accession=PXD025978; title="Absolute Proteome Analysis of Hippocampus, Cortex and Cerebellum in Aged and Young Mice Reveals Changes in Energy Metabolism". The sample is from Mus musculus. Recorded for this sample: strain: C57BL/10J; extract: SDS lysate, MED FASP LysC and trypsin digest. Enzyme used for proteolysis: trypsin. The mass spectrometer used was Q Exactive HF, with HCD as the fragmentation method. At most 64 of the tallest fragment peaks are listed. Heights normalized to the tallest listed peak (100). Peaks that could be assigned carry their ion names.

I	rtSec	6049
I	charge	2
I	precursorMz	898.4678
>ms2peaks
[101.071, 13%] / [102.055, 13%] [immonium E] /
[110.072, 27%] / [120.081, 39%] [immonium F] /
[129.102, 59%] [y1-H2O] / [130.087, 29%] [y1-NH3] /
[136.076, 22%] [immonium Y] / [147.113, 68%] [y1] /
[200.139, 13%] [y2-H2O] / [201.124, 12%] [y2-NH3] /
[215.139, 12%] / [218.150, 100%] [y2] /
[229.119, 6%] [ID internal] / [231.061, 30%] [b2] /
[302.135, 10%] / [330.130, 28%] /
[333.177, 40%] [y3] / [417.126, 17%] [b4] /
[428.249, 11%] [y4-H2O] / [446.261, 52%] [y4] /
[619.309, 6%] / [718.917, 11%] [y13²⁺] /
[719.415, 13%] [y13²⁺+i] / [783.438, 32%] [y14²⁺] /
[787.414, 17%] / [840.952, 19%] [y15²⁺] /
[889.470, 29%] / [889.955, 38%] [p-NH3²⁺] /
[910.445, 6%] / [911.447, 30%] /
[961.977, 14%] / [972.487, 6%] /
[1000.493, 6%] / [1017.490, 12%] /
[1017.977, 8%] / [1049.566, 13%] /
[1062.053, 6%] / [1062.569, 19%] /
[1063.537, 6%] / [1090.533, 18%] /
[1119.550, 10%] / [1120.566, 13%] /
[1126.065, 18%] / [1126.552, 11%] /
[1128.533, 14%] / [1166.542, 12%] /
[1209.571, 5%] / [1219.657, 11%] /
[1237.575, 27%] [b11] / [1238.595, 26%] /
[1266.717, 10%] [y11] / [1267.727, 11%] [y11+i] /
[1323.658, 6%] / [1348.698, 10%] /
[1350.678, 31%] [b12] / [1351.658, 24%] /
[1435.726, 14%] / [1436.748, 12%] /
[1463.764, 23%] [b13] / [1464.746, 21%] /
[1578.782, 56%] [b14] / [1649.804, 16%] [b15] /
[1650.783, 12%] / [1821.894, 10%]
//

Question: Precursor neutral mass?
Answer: 1794.921 Da, the result of (m/z minus 1.00728) times 2.

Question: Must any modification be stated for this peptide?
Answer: Yes. Reportable: deamidation on N1.

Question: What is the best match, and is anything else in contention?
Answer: N(deam)DEGIAYRGLFIIDAK (confidence 99%)

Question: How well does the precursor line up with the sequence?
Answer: Compared with the calculated m/z (898.4649), the error amounts to +3.2 ppm.

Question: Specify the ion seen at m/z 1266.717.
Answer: The signal at m/z 1266.717 corresponds to y11, namely the last 11 residues (AYRGLFIIDAK), charge 1+.